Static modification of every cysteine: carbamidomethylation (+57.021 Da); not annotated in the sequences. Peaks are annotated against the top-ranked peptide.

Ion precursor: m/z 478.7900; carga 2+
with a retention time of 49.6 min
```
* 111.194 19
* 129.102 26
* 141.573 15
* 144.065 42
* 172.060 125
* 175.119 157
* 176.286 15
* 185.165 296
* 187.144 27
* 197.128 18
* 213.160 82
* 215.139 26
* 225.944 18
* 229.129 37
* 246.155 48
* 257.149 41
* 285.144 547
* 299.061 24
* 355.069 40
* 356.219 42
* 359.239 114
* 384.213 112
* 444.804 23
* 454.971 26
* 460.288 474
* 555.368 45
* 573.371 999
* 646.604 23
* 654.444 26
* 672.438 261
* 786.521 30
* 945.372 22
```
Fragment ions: a1 = 144.065 | b1 = 172.060 | y1 = 175.119 | internal LV-28 = 185.165 | internal IT-28 = 187.144 | internal IT-18 = 197.128 | internal LV = 213.160 | internal IT = 215.139 | y2-17 = 229.129 | y2 = 246.155 | a2 = 257.149 | b2 = 285.144 | a3 = 356.219 | y3 = 359.239 | b3 = 384.213 | y4 = 460.288 | y5 = 573.371 | y6 = 672.438
Best hit: (ac)-ELVITIAR
Probability: 99%
PTMs: acetylation on the N-terminus
Elemental formula: C43H77N11O13
Precursor error: -5.0 ppm
Intensity explained: 91%
Backbone bonds with an ion: 7 of 7
Protein match: PIH1 domain-containing protein 1 (PIH1D1, Q9NWS0)
Position in protein: 140-147
Protein's organism: Homo sapiens
Observed mass: 955.565 Da
Order not fixed by the main ion series: none

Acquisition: Derived from Homo sapiens. Digestion of the proteins employed trypsin. The spectra were recorded with HCD fragmentation.